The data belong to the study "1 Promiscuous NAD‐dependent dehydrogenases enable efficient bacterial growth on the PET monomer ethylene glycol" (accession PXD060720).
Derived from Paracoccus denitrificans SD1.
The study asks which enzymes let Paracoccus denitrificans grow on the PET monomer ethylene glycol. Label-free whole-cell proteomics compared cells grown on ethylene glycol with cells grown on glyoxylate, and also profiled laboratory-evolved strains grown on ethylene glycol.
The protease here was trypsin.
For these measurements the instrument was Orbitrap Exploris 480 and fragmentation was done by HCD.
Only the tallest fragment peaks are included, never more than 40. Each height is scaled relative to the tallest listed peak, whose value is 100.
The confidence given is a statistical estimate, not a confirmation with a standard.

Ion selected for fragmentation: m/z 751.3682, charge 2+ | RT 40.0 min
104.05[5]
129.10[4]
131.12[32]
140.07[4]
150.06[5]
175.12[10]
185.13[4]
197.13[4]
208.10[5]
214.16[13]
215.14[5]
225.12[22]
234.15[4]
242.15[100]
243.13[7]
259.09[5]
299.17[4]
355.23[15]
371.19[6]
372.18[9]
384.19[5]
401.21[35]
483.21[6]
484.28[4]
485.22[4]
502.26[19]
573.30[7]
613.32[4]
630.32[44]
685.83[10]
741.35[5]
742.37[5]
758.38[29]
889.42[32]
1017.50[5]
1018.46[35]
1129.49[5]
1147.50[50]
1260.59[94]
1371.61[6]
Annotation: {"y1": 175.12, "y3": 401.21, "y4": 502.26, "y5": 573.30, "y6": 630.32, "y7": 758.38, "y8": 889.42, "y9": 1018.46, "y10": 1147.50, "y11": 1260.59, "b2": 242.15, "b3": 355.23, "b4": 484.28, "b5": 613.32, "y3-17": 384.19, "y7-17": 741.35, "y10-18": 1129.49, "y12-17": 1371.61, "y12-18^2+": 685.83, "b2-17": 225.12, "a2": 214.16, "prec-18^2+": 742.37, "internal LE-28": 215.14, "internal LE": 243.13, "internal EE": 259.09, "internal QLE": 371.19, "internal LEE": 372.18, "Imm-M": 104.05}
Sequences that fit:
#1 IQLEEMQGATPER (99%)
Modifications: none
Explained intensity: 88%
Backbone bonds with an ion: 10 of 12
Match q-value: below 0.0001
Neutral mass: 1500.722 Da
Residues whose order the peaks leave open: I1-Q2, P11-E12